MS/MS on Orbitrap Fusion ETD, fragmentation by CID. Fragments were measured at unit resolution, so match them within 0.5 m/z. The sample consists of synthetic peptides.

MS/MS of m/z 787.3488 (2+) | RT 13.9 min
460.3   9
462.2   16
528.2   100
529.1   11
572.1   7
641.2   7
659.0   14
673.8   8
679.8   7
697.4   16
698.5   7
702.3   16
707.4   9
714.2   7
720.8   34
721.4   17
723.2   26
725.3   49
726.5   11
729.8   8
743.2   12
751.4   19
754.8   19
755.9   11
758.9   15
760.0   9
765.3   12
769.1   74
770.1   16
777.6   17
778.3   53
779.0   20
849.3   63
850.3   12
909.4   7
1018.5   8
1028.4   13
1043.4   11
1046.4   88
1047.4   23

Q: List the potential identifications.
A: GISGSEGHPSHPPAED
Confidence: 99%

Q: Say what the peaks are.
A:
y5: 528.2
b11: 1046.4
y8: 849.3
precursor-18(2+): 778.3
b8: 725.3
b15(2+): 720.8
b11+i: 1047.4
y14(2+): 702.3
y15(2+): 758.9
y13(2+): 659.0
b11-18: 1028.4
y8+i: 850.3
b8+i: 726.5
y5+i: 529.1
y10: 1043.4
a11: 1018.5
b10: 909.4

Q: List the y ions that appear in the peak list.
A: y5, y8, y10, y13, y14 and y15.

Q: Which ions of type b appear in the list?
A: b8, b10, b11 and b15.

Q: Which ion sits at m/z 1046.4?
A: The signal at m/z 1046.4 is annotated b11: the first 11 residues (GISGSEGHPSH), charge 1+.